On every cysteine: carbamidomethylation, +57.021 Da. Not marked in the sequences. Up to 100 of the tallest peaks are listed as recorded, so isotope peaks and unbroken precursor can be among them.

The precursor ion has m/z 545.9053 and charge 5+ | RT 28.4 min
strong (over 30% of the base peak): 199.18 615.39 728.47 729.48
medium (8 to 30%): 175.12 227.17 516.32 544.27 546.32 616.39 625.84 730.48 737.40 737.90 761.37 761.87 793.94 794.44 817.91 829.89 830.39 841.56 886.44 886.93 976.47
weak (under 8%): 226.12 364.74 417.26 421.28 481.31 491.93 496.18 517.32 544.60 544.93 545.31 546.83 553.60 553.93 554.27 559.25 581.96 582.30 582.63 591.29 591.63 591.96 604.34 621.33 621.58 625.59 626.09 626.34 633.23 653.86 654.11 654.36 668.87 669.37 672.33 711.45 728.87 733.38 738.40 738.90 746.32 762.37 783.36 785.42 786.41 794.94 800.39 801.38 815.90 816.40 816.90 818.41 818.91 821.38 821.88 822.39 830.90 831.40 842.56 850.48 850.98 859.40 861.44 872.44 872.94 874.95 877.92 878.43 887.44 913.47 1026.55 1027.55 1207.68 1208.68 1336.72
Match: ILSDKNNLQILHEDNHIIVVNKR
Estimated confidence: 95%
Other possibilities: none found
Chemical formula: C119H201N37O36 | Matched intensity: 53% | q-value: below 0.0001 | Protein: Ribosomal large subunit pseudouridine synthase D (Fjoh_4712, A5FAQ6) | Residues: 3-25 | Protein's organism: Flavobacterium johnsoniae | Measured neutral mass: 2724.490 Da | Stretches of unproven order: S3-N7, L8-Q9, D14-H16, N21-K22
Ions assigned: y6 728.47, y5 615.39, a2 199.18, y6+i 729.48, y4 516.32, y12²⁺ 737.40, y12²⁺+i 737.90, y7 841.56, y5+i 616.39, y1 175.12, b2 227.17, y13²⁺ 793.94, y13²⁺+i 794.44, y6+2i 730.48, y14²⁺ 850.48, y3 417.26, y14²⁺+i 850.98, y7+i 842.56, y10²⁺ 604.34, y11²⁺ 668.87, b7 785.42, y12²⁺+2i 738.40, y11²⁺+i 669.37, y13²⁺+2i 794.94, y6²⁺ 364.74, y12²⁺+3i 738.90, int HEDN 496.18, y4+i 517.32, y6-NH3 711.45, y7²⁺ 421.28, b9 1026.55, y10 1207.68, y11 1336.72, b9+i 1027.55, y12³⁺ 491.93, y10+i 1208.68

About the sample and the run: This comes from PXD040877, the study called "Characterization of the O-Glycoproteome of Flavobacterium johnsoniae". Sample from Flavobacterium johnsoniae UW101. Recorded for this sample: strain: UW101; material: soluble fraction; extract: SDS-PAGE gel bands, trypsin digest. Peptides were generated by digestion with trypsin. Spectrometer: Orbitrap Fusion Lumos.